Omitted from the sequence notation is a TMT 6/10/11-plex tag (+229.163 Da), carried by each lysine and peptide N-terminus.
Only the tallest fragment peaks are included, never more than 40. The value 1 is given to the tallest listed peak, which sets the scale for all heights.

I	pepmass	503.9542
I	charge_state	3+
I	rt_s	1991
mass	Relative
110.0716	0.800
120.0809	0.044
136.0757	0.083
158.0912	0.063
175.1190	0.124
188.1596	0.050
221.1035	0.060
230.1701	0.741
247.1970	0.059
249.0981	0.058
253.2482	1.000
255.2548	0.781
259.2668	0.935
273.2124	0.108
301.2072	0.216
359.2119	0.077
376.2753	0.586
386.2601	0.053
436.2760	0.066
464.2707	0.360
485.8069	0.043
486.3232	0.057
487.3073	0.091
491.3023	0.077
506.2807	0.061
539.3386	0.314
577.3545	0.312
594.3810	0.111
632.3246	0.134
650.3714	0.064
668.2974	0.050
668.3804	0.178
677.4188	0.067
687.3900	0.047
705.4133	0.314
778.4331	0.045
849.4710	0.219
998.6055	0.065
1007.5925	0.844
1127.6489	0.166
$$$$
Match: AYLQHEYK
Est. probability: 0.99
Monoisotopic mass: 1508.8393 Da; Intensity explained: 44%; Bonds covered: 7 of 7; Organism: Pisum sativum
Assignments: 110.0716 immonium H; 136.0757 immonium Y; 230.1701 whole tag; 273.2124 a1; 301.2072 b1; 376.2753 y1; 436.2760 a2; 464.2707 b2; 539.3386 y2; 577.3545 b3; 650.3714 y3-H2O; 668.3804 y3; 677.4188 a4; 705.4133 b4

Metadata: Material from Lathyrus oleraceus subsp. oleraceus was analysed. Recorded for this sample: material: seed protein isolate. The sample was digested using trypsin. The instrument was Q Exactive.